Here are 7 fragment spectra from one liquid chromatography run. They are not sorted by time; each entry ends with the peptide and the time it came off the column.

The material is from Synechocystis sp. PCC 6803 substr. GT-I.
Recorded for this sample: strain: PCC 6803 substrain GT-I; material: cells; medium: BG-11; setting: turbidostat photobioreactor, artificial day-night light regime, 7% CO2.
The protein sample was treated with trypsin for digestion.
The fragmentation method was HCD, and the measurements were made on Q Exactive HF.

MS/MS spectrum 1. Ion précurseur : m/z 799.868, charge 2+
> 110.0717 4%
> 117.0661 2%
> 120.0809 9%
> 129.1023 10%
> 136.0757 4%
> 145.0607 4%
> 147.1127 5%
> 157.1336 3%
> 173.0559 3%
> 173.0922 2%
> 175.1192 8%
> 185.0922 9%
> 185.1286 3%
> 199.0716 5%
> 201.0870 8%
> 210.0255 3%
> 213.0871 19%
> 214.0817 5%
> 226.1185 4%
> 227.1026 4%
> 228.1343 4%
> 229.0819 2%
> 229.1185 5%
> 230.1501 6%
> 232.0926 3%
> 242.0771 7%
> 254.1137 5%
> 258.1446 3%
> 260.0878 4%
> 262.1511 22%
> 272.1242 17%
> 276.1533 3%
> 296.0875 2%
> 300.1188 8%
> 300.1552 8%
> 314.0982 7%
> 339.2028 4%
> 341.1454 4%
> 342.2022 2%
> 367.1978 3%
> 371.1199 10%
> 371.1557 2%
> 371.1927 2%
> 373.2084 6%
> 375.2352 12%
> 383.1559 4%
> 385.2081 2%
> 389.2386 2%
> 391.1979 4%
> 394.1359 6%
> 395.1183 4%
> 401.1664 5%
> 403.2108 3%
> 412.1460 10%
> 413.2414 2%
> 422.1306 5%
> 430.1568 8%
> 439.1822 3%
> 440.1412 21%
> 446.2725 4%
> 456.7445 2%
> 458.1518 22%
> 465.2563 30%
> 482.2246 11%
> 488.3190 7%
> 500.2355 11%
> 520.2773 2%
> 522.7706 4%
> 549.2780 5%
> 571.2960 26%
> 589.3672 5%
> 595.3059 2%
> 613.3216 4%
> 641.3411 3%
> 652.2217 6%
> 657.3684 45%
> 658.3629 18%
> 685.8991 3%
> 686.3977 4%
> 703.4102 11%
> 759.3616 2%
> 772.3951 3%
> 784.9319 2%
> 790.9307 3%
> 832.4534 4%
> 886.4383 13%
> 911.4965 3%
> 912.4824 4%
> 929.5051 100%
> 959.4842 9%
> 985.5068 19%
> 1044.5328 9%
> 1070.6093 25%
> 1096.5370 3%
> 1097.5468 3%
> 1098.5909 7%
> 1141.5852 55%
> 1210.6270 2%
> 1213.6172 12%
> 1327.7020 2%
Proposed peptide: [-17.0265]-QSDGSPDPENTLISR, almost certain
Peak identities: {"117.0661": "internal GS-CO", "145.0607": "internal GS", "173.0559": "internal DG", "175.1192": "y1", "185.0922": "internal SP", "199.0716": "b2", "213.0871": "internal PD", "227.1026": "internal PE", "242.0771": "internal SDG-H2O", "260.0878": "internal SDG", "262.1511": "y2", "296.0875": "b3-H2O", "300.1188": "internal SPD", "314.0982": "b3", "341.1454": "internal PEN", "371.1199": "b4", "375.2352": "y3", "430.1568": "a5", "439.1822": "internal PDPE", "440.1412": "b5-H2O", "456.7445": "y8-NH3^2", "458.1518": "b5", "465.2563": "y8^2", "488.3190": "y4", "522.7706": "y9^2", "571.2960": "y10^2", "589.3672": "y5", "652.2217": "b7-H2O", "703.4102": "y6", "832.4534": "y7", "911.4965": "y8-H2O", "912.4824": "y8-NH3", "929.5051": "y8", "1044.5328": "y9", "1141.5852": "y10"}
Another precursor seems to contribute: EAALDIVNDPNGITR/2 at m/z 799.41, with b2 201.0870, b3 272.1242, b4 385.2081, y4 446.2725, b5 500.2355, b6 613.3216, y6 657.3684, y7 772.3951, y8 886.4383, y9 985.5068, y10 1098.5909, y11 1213.6172
Retention time: 43.3 min

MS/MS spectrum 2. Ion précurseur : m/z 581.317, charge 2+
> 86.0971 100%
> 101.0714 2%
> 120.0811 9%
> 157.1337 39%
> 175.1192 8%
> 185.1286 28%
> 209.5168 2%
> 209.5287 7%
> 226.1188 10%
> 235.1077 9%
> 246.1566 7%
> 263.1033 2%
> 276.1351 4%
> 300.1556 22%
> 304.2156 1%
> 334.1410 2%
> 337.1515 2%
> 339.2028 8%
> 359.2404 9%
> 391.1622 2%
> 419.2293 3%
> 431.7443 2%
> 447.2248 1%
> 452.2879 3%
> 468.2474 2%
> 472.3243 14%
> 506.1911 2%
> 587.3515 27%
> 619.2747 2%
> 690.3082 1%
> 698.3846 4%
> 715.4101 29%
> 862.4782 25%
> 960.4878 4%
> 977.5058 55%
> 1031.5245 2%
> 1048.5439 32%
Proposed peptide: IADFQDILAR, almost certain
Peak identities: {"86.0971": "imm. L/I", "101.0714": "imm. Q", "120.0811": "imm. F", "157.1337": "a2", "175.1192": "y1", "185.1286": "b2", "235.1077": "internal DF-CO", "246.1566": "y2", "263.1033": "internal DF", "276.1351": "internal FQ", "300.1556": "b3", "334.1410": "internal ADF", "359.2404": "y3", "391.1622": "internal DFQ", "419.2293": "a4", "431.7443": "y7^2", "447.2248": "b4", "472.3243": "y4", "506.1911": "internal DFQD", "587.3515": "y5", "690.3082": "b6", "698.3846": "y6-NH3", "715.4101": "y6", "862.4782": "y7", "960.4878": "y8-NH3", "977.5058": "y8", "1031.5245": "y9-NH3", "1048.5439": "y9"}
Retention time: 50.4 min

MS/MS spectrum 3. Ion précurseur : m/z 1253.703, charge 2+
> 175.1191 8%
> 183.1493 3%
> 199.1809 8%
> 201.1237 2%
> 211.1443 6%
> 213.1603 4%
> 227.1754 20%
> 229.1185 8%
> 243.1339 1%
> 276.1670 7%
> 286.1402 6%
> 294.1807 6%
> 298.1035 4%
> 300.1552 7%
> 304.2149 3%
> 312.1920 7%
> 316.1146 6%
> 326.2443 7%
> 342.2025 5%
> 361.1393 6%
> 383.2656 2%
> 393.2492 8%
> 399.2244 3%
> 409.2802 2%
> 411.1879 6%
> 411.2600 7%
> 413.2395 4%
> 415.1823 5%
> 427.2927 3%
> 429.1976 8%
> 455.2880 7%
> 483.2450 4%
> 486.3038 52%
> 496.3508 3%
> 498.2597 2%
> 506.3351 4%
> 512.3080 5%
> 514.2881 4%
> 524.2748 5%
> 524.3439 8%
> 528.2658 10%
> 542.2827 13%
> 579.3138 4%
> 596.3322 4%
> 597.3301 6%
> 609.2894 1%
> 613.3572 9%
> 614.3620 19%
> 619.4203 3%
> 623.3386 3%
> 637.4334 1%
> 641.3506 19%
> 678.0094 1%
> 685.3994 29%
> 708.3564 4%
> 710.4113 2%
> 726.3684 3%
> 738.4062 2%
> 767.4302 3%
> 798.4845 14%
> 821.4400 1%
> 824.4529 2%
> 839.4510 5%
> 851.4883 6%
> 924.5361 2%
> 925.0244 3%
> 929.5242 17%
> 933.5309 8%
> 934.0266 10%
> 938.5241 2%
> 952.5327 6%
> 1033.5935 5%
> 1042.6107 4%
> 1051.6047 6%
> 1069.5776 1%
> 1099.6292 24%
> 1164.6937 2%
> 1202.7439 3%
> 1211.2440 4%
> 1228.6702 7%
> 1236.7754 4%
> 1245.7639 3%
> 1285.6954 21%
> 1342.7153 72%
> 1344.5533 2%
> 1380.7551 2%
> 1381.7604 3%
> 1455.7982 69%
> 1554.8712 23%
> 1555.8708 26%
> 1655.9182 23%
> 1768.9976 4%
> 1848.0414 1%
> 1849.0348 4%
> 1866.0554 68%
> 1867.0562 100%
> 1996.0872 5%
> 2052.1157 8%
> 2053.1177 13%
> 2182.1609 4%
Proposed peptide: LLVEGEPLTVLGGEGLMIAQPITR, almost certain
Peak identities: {"175.1191": "y1", "183.1493": "internal PL-CO", "199.1809": "a2", "201.1237": "internal TV", "211.1443": "internal PL", "213.1603": "internal LV", "227.1754": "b2", "229.1185": "internal VE", "276.1670": "y2", "286.1402": "internal VEG", "294.1807": "internal PLT-H2O", "298.1035": "internal EGE-H2O", "300.1552": "internal EGL", "312.1920": "internal PLT", "316.1146": "internal EGE", "326.2443": "b3", "342.2025": "internal LVE", "399.2244": "internal LVEG", "411.2600": "internal PLTV", "415.1823": "internal VEGE", "427.2927": "a4", "455.2880": "b4", "486.3038": "y4", "512.3080": "b5", "524.3439": "internal PLTVL", "597.3301": "y5-NH3", "613.3572": "a6", "614.3620": "y5", "623.3386": "b6-H2O", "641.3506": "b6", "685.3994": "y6", "710.4113": "a7", "738.4062": "b7", "798.4845": "y7", "851.4883": "b8", "924.5361": "a9", "925.0244": "y18-NH3^2", "929.5242": "y8", "933.5309": "y18^2", "934.0266": "y18^2 isotope", "952.5327": "b9", "1033.5935": "b10-H2O", "1042.6107": "y9", "1051.6047": "b10", "1099.6292": "y10", "1164.6937": "b11", "1228.6702": "y11", "1285.6954": "y12", "1342.7153": "y13", "1455.7982": "y14", "1554.8712": "y15", "1555.8708": "y15 isotope", "1655.9182": "y16", "1768.9976": "y17", "1848.0414": "y18-H2O", "1849.0348": "y18-NH3", "1866.0554": "y18", "1867.0562": "y18 isotope", "2052.1157": "y20", "2053.1177": "y20 isotope"}
Retention time: 68.2 min

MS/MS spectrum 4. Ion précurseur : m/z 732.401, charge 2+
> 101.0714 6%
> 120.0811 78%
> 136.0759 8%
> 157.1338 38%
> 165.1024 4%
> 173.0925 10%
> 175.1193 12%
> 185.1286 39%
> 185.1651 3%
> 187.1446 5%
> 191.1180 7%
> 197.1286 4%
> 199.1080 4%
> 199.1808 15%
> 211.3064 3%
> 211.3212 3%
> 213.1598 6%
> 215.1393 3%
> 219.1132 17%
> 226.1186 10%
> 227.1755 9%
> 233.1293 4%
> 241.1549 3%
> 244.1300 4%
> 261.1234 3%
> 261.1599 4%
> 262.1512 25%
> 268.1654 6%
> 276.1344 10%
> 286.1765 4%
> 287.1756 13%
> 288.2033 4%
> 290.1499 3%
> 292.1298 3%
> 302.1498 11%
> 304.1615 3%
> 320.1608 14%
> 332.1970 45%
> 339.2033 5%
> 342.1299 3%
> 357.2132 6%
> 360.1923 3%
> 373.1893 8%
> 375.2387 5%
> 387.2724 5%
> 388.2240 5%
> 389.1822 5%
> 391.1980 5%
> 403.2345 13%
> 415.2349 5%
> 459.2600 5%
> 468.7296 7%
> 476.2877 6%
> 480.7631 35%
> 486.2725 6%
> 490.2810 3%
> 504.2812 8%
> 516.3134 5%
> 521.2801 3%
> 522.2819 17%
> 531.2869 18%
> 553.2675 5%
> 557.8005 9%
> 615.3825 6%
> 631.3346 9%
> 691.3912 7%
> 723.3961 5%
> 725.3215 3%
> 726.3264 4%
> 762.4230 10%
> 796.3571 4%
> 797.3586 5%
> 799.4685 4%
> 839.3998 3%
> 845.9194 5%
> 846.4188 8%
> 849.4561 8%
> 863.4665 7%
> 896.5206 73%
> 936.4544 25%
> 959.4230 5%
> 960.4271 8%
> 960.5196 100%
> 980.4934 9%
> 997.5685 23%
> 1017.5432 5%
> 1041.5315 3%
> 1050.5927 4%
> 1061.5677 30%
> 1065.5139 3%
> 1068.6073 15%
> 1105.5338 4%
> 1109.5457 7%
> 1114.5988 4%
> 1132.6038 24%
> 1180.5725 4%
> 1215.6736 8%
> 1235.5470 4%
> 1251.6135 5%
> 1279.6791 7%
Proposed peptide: ALFATPTM[+15.9949]VEVLR, almost certain
Peak identities: {"120.0811": "imm. F", "157.1338": "a2", "173.0925": "internal AT", "175.1193": "y1", "185.1286": "b2", "185.1651": "internal VL-CO", "191.1180": "internal FA-CO", "199.1080": "internal TP", "213.1598": "internal VL", "219.1132": "internal FA", "261.1599": "internal LF", "288.2033": "y2", "302.1498": "internal FAT-H2O", "320.1608": "internal FAT", "332.1970": "b3", "375.2387": "a4", "387.2724": "y3", "403.2345": "b4", "476.2877": "a5", "480.7631": "y8^2", "486.2725": "b5-H2O", "504.2812": "b5", "516.3134": "y4", "522.2819": "y9-H2O^2", "531.2869": "y9^2", "557.8005": "y10-H2O^2", "615.3825": "y5", "631.3346": "y11-H2O^2", "723.3961": "prec-H2O^2", "762.4230": "y6", "799.4685": "y7-CH4SO", "863.4665": "y7", "896.5206": "y8-CH4SO", "960.5196": "y8", "997.5685": "y9-CH4SO", "1061.5677": "y9", "1068.6073": "y10-CH4SO", "1114.5988": "y10-H2O", "1132.6038": "y10", "1215.6736": "y11-CH4SO", "1279.6791": "y11"}
Another precursor seems to contribute: ITAAEMSAGLGAAFR/2 at m/z 733.38, with b2 215.1393, b3 286.1765, b4 357.2132, y5 521.2801, y7 691.3912, y9 849.4561, y10 980.4934, y11 1109.5457, y12 1180.5725, y13 1251.6135
Retention time: 50.2 min

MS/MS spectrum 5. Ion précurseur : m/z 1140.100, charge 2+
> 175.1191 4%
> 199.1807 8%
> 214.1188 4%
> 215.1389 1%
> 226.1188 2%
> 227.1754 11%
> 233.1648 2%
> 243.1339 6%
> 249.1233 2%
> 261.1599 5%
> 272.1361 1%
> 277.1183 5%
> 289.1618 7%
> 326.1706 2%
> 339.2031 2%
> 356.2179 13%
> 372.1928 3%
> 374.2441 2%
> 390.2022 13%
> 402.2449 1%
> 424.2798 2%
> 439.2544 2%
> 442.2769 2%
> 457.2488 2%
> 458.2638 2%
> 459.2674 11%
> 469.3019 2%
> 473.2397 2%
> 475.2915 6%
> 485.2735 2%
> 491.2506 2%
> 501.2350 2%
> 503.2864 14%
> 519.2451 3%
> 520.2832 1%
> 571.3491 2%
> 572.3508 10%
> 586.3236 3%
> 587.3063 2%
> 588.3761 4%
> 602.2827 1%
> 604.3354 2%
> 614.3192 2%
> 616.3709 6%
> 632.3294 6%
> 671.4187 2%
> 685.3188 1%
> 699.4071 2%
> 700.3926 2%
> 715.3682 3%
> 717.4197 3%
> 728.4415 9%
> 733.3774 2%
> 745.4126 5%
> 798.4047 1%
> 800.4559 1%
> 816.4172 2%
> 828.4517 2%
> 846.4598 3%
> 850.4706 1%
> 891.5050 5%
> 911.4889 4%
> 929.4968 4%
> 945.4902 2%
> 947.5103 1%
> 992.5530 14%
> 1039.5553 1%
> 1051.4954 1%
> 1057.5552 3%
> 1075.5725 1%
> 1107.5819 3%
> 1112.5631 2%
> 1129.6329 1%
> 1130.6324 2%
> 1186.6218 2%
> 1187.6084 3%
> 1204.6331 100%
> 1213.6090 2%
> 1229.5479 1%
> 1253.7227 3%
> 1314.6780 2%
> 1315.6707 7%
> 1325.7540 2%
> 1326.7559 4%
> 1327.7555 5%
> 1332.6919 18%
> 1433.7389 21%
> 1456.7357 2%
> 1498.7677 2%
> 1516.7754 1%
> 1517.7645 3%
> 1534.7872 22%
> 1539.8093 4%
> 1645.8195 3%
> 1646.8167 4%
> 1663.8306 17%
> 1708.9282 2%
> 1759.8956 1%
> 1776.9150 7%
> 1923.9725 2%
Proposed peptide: LLEFLETTQPDTYGVLGINR, almost certain
Peak identities: {"175.1191": "y1", "199.1807": "a2", "215.1389": "internal LE-CO", "226.1188": "internal QP", "227.1754": "b2", "233.1648": "internal FL-CO", "243.1339": "internal LE", "249.1233": "internal EF-CO", "261.1599": "internal FL", "272.1361": "y2-NH3", "277.1183": "internal EF", "289.1618": "y2", "356.2179": "b3", "372.1928": "internal LEF-H2O", "390.2022": "internal LEF", "402.2449": "y3", "459.2674": "y4", "475.2915": "a4", "485.2735": "b4-H2O", "491.2506": "internal FLET", "503.2864": "b4", "519.2451": "internal EFLE", "572.3508": "y5", "588.3761": "a5", "616.3709": "b5", "671.4187": "y6", "717.4197": "a6", "728.4415": "y7", "745.4126": "b6", "828.4517": "b7-H2O", "846.4598": "b7", "891.5050": "y8", "929.4968": "b8-H2O", "947.5103": "b8", "992.5530": "y9", "1057.5552": "b9-H2O", "1075.5725": "b9", "1107.5819": "y10", "1186.6218": "y11-H2O", "1187.6084": "y11-NH3", "1204.6331": "y11", "1314.6780": "y12-H2O", "1315.6707": "y12-NH3", "1332.6919": "y12", "1433.7389": "y13", "1516.7754": "y14-H2O", "1517.7645": "y14-NH3", "1534.7872": "y14", "1645.8195": "y15-H2O", "1646.8167": "y15-NH3", "1663.8306": "y15", "1759.8956": "y16-NH3", "1776.9150": "y16", "1923.9725": "y17"}
Retention time: 64.5 min

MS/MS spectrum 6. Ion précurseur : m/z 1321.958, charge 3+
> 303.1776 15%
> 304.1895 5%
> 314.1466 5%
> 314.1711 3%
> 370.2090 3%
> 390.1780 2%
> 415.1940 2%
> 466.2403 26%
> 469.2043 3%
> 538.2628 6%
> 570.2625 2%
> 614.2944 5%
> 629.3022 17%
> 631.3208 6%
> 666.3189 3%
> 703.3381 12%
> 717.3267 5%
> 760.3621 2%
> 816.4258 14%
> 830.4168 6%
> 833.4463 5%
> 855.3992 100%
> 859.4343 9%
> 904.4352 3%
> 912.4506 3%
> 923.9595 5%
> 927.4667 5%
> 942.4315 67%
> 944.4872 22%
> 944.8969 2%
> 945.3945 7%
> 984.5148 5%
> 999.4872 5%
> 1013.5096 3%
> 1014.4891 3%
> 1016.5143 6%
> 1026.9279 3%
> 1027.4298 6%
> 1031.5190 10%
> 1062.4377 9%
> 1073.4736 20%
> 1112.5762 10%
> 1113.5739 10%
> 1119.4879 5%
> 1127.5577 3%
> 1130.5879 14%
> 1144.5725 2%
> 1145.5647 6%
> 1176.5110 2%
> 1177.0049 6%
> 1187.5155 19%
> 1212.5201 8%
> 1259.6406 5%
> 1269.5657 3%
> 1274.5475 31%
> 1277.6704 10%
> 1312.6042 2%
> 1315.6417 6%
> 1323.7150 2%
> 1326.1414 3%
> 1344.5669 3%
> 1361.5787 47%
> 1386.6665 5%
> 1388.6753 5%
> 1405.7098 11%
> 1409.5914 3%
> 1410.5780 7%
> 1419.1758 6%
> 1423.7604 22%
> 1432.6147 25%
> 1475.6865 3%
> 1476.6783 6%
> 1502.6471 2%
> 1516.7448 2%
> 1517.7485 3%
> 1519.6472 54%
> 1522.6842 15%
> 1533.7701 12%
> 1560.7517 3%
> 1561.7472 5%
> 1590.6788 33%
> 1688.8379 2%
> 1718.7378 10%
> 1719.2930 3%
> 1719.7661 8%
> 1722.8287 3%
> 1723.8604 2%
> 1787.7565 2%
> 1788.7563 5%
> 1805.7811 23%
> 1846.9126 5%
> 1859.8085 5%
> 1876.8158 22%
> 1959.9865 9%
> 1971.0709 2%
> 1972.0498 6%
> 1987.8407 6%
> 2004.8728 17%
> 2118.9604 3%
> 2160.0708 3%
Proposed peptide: LAEFGGQLQSVFQQGQQIQASQASASSNMSPEYYQR, almost certain
Peak identities: {"303.1776": "y2", "314.1466": "internal QQG", "314.1711": "b3", "370.2090": "internal QLQ", "390.1780": "internal FGGQ", "415.1940": "internal QASQ", "466.2403": "y3", "629.3022": "y4", "703.3381": "b7", "816.4258": "b8", "855.3992": "y6", "942.4315": "y7", "944.4872": "b9", "1013.5096": "b10-H2O", "1014.4891": "b10-NH3", "1031.5190": "b10", "1073.4736": "y8", "1112.5762": "b11-H2O", "1113.5739": "b11-H2O isotope", "1130.5879": "b11", "1187.5155": "y9", "1259.6406": "b12-H2O", "1274.5475": "y10", "1361.5787": "y11", "1388.6753": "b13-NH3", "1405.7098": "b13", "1432.6147": "y12", "1516.7448": "b14-NH3", "1517.7485": "b14-NH3 isotope", "1519.6472": "y13", "1533.7701": "b14", "1590.6788": "y14", "1718.7378": "y15", "1787.7565": "y16-H2O", "1788.7563": "y16-NH3", "1805.7811": "y16", "1846.9126": "b17", "1876.8158": "y17", "1959.9865": "b18", "1987.8407": "y18-NH3", "2004.8728": "y18"}
Retention time: 55.8 min

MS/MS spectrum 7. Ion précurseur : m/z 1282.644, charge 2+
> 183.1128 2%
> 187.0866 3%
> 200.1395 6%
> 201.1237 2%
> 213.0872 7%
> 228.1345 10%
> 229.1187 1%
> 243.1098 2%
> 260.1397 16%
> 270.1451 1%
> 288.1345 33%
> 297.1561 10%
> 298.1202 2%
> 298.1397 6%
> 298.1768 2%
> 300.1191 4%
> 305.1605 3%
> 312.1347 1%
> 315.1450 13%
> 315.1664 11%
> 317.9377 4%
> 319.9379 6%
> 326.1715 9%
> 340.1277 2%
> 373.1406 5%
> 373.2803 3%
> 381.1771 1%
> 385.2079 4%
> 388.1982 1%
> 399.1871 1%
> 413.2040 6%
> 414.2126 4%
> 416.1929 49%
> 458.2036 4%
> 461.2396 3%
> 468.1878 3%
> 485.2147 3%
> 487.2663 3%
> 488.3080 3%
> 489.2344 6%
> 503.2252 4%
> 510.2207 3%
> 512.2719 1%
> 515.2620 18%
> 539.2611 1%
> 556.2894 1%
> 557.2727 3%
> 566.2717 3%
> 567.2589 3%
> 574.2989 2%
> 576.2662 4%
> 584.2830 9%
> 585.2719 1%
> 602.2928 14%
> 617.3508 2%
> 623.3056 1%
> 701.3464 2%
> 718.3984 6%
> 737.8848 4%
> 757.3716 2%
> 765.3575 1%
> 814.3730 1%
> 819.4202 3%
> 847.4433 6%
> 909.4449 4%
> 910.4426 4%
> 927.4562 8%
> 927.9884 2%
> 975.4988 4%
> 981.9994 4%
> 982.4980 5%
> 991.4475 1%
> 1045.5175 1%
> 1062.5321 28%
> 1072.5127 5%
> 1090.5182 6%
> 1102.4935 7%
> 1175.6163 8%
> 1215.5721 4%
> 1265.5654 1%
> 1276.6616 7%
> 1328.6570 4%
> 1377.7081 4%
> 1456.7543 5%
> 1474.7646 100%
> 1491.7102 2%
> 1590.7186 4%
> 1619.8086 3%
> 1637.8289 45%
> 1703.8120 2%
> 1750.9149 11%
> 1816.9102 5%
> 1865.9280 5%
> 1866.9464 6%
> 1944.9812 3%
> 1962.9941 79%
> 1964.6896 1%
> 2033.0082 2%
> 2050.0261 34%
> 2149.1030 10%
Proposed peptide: TWQVSPDIYPTTISQETEDLLK, almost certain
Peak identities: {"183.1128": "internal IS-H2O", "200.1395": "internal QV-CO", "201.1237": "internal IS", "213.0872": "internal PD", "228.1345": "internal QV", "229.1187": "internal DI", "260.1397": "a2", "288.1345": "b2", "297.1561": "internal QVS-H2O", "300.1191": "internal SPD", "315.1450": "internal WQ", "315.1664": "internal QVS", "326.1715": "internal PDI", "373.2803": "y3", "388.1982": "a3", "399.1871": "internal VSPD", "413.2040": "internal SPDI", "414.2126": "internal WQV", "416.1929": "b3", "487.2663": "a4", "488.3080": "y4", "489.2344": "internal PDIY", "515.2620": "b4", "574.2989": "a5", "584.2830": "b5-H2O", "585.2719": "b5-NH3", "602.2928": "b5", "617.3508": "y5", "718.3984": "y6", "737.8848": "y13^2", "814.3730": "b7", "819.4202": "y14^2", "847.4433": "y7", "909.4449": "b8-H2O", "910.4426": "b8-H2O isotope", "927.4562": "b8", "975.4988": "y8", "981.9994": "y17^2", "982.4980": "y17^2 isotope", "1062.5321": "y9", "1072.5127": "b9-H2O", "1090.5182": "b9", "1175.6163": "y10", "1276.6616": "y11", "1377.7081": "y12", "1456.7543": "y13-H2O", "1474.7646": "y13", "1619.8086": "y14-H2O", "1637.8289": "y14", "1750.9149": "y15", "1865.9280": "y16", "1866.9464": "y16 isotope", "1944.9812": "y17-H2O", "1962.9941": "y17", "2033.0082": "y18-NH3", "2050.0261": "y18", "2149.1030": "y19"}
Retention time: 63.2 min